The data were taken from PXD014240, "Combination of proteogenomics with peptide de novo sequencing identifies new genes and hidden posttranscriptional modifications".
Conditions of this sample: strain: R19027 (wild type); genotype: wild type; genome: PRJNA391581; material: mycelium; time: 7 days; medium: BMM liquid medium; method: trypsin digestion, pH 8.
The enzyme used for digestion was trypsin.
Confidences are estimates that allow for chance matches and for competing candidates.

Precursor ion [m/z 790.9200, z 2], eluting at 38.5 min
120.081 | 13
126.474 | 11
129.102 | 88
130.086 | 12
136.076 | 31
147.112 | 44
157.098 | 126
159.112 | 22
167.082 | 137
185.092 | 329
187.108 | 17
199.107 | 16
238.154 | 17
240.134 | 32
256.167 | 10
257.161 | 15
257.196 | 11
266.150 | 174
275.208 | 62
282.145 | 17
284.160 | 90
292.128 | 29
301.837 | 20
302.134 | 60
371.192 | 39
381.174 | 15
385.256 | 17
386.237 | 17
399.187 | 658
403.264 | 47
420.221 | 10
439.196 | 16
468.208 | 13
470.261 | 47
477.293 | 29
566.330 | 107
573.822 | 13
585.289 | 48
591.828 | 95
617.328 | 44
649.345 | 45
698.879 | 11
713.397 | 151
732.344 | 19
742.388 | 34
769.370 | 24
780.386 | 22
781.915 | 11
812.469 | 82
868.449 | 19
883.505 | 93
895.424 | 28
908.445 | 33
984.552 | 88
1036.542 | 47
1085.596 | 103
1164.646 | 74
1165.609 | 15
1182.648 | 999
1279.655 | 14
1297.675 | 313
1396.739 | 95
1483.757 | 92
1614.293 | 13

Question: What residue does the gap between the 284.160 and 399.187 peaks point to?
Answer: The gap is 115.027, which matches aspartate (D), residue mass 115.027.

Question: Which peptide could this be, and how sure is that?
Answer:
1) PSVDPTTAVFYQKK, 99%

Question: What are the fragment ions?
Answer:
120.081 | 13 [Imm-F]
126.474 | 11 [?]
129.102 | 88 [y1-H2O]
130.086 | 12 [y1-NH3]
136.076 | 31 [Imm-Y]
147.112 | 44 [y1]
157.098 | 126 [a2]
159.112 | 22 [int SV-CO]
167.082 | 137 [b2-H2O]
185.092 | 329 [b2]
187.108 | 17 [int SV]
199.107 | 16 [int PT]
238.154 | 17 [?]
240.134 | 32 [?]
256.167 | 10 [a3]
257.161 | 15 [int QK]
257.196 | 11 [y2-H2O]
266.150 | 174 [b3-H2O]
275.208 | 62 [y2]
282.145 | 17 [?]
284.160 | 90 [b3]
292.128 | 29 [int YQ]
301.837 | 20 [?]
302.134 | 60 [int SVD]
371.192 | 39 [a4]
381.174 | 15 [b4-H2O]
385.256 | 17 [y3-H2O]
386.237 | 17 [y3-NH3]
399.187 | 658 [b4]
403.264 | 47 [y3]
420.221 | 10 [int YQK]
439.196 | 16 [int FYQ]
468.208 | 13 [?]
470.261 | 47 [int PTTAV]
477.293 | 29 [?]
566.330 | 107 [y4]
573.822 | 13 [?]
585.289 | 48 [?]
591.828 | 95 [y10 2+]
617.328 | 44 [int PTTAVF]
649.345 | 45 [y11 2+]
698.879 | 11 [y12 2+]
713.397 | 151 [y5]
732.344 | 19 [?]
742.388 | 34 [y13 2+]
769.370 | 24 [b8]
780.386 | 22 [?]
781.915 | 11 [p-H2O 2+]
812.469 | 82 [y6]
868.449 | 19 [b9]
883.505 | 93 [y7]
895.424 | 28 [?]
908.445 | 33 [?]
984.552 | 88 [y8]
1036.542 | 47 [?]
1085.596 | 103 [y9]
1164.646 | 74 [y10-H2O]
1165.609 | 15 [y10-NH3]
1182.648 | 999 [y10]
1279.655 | 14 [y11-H2O]
1297.675 | 313 [y11]
1396.739 | 95 [y12]
1483.757 | 92 [y13]
1614.293 | 13 [?]

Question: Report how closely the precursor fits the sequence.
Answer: Calc. m/z 790.9196, error +0.5 ppm.

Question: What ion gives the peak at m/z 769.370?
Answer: Peak m/z 769.370 -> b8: the first 8 residues (PSVDPTTA), charge 1+.

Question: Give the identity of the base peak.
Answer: That peak, m/z 1182.648, is y10: the last 10 residues (PTTAVFYQKK), charge 1+.